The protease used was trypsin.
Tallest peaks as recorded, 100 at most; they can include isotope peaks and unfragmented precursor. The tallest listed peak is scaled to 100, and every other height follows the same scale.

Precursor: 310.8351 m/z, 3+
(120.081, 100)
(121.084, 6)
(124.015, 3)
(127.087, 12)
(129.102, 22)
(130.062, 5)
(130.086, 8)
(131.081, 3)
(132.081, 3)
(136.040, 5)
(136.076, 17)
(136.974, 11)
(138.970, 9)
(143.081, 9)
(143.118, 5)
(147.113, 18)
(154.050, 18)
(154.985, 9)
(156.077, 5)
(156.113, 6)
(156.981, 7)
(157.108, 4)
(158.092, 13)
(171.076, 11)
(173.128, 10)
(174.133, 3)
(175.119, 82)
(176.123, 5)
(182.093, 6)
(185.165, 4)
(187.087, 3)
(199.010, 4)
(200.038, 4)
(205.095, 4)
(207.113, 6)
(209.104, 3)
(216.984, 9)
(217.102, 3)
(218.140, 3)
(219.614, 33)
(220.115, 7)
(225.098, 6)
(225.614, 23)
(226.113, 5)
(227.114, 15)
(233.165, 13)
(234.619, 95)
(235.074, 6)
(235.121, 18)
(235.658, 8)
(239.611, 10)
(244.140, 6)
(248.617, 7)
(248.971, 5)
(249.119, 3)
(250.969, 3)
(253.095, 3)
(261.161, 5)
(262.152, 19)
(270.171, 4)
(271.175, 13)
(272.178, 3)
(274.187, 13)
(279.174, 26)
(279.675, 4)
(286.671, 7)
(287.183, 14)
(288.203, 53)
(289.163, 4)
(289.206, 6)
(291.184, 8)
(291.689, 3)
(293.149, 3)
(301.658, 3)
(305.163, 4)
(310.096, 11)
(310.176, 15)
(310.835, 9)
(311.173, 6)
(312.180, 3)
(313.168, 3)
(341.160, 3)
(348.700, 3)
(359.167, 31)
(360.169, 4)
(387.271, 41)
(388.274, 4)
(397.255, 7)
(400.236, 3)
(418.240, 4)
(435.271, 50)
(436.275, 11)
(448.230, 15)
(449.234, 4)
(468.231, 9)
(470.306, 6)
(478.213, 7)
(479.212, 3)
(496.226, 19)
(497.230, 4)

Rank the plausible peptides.
SRDHFLR
Estimated probability: 99%

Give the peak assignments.
m/z 120.081: Imm-F
m/z 121.084: Imm-F M+1
m/z 157.108: y1-H2O
m/z 158.092: y1-NH3
m/z 175.119: y1
m/z 176.123: y1 M+1
m/z 218.140: y3 2+
m/z 227.114: b2-NH3
m/z 239.611: b4-H2O 2+
m/z 244.140: b2
m/z 248.617: b4 2+
m/z 249.119: b4 2+ M+1
m/z 271.175: y2-NH3
m/z 272.178: y2-NH3 M+1
m/z 286.671: y4 2+
m/z 288.203: y2
m/z 289.206: y2 M+1
m/z 305.163: precursor-NH3 3+
m/z 310.835: precursor 3+
m/z 311.173: precursor 3+ M+1
m/z 341.160: b3-H2O
m/z 359.167: b3
m/z 360.169: b3 M+1
m/z 418.240: y3-NH3
m/z 435.271: y3
m/z 436.275: y3 M+1
m/z 468.231: a4
m/z 478.213: b4-H2O
m/z 479.212: b4-H2O M+1
m/z 496.226: b4
m/z 497.230: b4 M+1

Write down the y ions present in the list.
y1, y2, y3 and y4.

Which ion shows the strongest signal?
What appears at m/z 120.081 is Imm-F, namely the immonium ion of phenylalanine.